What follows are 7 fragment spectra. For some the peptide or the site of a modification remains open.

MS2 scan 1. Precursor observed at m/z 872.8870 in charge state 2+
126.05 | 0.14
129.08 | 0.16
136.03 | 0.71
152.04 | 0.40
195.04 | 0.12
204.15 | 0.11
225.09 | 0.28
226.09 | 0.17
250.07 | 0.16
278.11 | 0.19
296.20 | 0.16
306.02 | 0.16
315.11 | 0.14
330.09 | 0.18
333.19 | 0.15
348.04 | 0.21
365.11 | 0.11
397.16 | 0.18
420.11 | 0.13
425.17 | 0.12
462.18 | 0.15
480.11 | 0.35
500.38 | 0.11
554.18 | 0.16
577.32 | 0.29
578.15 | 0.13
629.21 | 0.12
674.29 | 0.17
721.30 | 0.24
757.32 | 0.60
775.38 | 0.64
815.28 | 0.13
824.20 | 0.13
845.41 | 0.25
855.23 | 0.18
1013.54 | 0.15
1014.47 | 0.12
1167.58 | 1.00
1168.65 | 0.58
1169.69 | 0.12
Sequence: unassigned
Observed mass: 1743.759 Da

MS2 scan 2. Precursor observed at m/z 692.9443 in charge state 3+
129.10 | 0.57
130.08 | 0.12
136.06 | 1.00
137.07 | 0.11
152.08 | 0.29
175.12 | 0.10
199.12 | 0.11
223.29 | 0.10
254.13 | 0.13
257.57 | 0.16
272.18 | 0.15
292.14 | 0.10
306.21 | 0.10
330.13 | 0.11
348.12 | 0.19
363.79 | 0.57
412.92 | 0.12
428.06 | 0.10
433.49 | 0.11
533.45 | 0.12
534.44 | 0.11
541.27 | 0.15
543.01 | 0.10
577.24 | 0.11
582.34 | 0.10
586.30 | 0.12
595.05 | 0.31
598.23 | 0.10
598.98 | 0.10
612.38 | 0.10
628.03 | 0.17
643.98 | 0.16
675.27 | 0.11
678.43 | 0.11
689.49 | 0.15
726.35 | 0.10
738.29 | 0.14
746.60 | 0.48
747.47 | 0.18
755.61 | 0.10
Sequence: no peptide assigned
Observed mass: 2075.811 Da

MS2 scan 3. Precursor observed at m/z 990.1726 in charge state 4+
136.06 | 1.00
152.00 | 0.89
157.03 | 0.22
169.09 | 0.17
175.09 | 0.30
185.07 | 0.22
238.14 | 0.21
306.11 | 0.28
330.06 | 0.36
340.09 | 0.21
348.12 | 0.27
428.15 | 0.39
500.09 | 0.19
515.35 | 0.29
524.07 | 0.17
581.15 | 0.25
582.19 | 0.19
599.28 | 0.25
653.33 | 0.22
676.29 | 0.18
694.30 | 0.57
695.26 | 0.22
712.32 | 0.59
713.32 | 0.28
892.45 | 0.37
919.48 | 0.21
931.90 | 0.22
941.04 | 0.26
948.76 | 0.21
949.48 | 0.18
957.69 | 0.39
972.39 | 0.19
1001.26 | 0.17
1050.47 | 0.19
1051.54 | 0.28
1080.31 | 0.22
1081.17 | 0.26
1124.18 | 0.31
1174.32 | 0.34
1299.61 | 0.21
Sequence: unidentified
Observed mass: 3956.661 Da

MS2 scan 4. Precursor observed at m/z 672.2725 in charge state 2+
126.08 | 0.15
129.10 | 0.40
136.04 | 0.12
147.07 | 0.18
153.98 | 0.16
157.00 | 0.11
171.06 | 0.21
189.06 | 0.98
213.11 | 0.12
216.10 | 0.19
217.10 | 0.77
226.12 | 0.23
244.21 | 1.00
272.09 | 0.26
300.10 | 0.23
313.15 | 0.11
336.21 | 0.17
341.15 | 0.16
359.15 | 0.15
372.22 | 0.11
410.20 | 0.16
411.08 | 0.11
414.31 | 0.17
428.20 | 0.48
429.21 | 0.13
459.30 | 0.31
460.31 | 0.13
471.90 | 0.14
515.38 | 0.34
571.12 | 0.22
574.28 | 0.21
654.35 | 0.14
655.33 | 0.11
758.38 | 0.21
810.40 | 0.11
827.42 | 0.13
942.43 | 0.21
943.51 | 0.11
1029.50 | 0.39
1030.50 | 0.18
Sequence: SESDS[Phospho]SPDSKPK (85%) or SESDSS[Phospho]PDSKPK (10%)
The doubt is over which residue is modified.
Matched intensity: 66%
Protein match: Serine/arginine repetitive matrix protein 2 (Srrm2, Q8BTI8)
Observed mass: 1342.530 Da
Identified fragments, assuming the first: [(129.10, "y1-H2O"), (147.07, "y1"), (189.06, "a2"), (217.10, "b2"), (226.12, "y2-H2O"), (244.21, "y2"), (336.21, "y6²⁺"), (372.22, "y3"), (414.31, "y8-H3PO4²⁺"), (459.30, "y4"), (460.31, "y4 isotope"), (471.90, "y9-H3PO4²⁺"), (515.38, "y10-H3PO4²⁺"), (574.28, "y5"), (654.35, "y6-NH3"), (758.38, "y7"), (827.42, "y8-H3PO4"), (942.43, "y9-H3PO4"), (943.51, "y9-H3PO4 isotope"), (1029.50, "y10-H3PO4"), (1030.50, "y10-H3PO4 isotope")]

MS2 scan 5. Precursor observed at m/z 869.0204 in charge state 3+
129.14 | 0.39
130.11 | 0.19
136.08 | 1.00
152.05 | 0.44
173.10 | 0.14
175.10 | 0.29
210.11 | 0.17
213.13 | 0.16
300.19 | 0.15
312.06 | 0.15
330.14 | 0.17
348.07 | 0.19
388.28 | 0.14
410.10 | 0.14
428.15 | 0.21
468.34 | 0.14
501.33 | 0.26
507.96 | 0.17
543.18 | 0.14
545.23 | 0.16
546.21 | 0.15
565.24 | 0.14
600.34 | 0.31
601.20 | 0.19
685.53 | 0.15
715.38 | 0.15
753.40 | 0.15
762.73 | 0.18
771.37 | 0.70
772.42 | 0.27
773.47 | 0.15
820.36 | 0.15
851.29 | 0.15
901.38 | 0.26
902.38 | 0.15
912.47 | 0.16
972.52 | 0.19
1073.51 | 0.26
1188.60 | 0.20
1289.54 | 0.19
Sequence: no peptide assigned
Observed mass: 2604.039 Da

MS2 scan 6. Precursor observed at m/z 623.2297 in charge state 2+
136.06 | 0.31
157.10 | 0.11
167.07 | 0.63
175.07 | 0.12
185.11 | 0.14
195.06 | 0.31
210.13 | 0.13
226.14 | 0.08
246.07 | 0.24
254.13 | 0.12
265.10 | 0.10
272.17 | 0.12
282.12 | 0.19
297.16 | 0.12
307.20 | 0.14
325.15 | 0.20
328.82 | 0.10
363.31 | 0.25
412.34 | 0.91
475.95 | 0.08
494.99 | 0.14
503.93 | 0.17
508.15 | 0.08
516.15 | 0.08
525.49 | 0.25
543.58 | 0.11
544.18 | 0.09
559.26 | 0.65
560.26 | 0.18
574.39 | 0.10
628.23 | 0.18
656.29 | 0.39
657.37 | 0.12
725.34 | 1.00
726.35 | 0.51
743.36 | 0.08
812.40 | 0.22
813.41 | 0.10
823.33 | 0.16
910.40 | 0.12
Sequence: AS[Phospho]PSPS[Phospho]PSEAR (90%)
Matched intensity: 50%
Protein match: Proline-rich transmembrane protein 2 (Prrt2, E9PUL5)
Observed mass: 1244.445 Da
Identified fragments: [(157.10, "y1-H2O"), (175.07, "y1"), (246.07, "y2"), (325.15, "b4-H3PO4"), (363.31, "y7-H3PO4²⁺"), (412.34, "y7²⁺"), (559.26, "y5"), (560.26, "y5 isotope"), (574.39, "precursor-H3PO4²⁺"), (628.23, "y6-H3PO4"), (725.34, "y7-H3PO4"), (812.40, "y8-H3PO4"), (813.41, "y8-H3PO4 isotope"), (823.33, "y7"), (910.40, "y8")]

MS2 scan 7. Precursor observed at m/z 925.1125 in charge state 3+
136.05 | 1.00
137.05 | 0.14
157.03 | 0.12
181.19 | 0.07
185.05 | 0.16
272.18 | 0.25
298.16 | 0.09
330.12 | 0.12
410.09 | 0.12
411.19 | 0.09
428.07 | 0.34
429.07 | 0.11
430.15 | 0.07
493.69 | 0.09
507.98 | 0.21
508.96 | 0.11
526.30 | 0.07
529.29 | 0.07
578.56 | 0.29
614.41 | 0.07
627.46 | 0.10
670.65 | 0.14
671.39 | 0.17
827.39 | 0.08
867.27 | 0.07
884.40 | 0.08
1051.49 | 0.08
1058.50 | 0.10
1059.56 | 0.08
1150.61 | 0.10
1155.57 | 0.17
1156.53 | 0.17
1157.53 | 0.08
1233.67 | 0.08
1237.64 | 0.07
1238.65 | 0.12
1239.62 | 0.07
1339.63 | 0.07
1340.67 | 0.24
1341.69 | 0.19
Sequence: no peptide assigned
Observed mass: 2772.316 Da

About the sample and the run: Sampled organism(s): Mus musculus. Source instrument: Orbitrap Fusion Lumos. Low-resolution MS/MS; allow 0.5 m/z on fragment masses.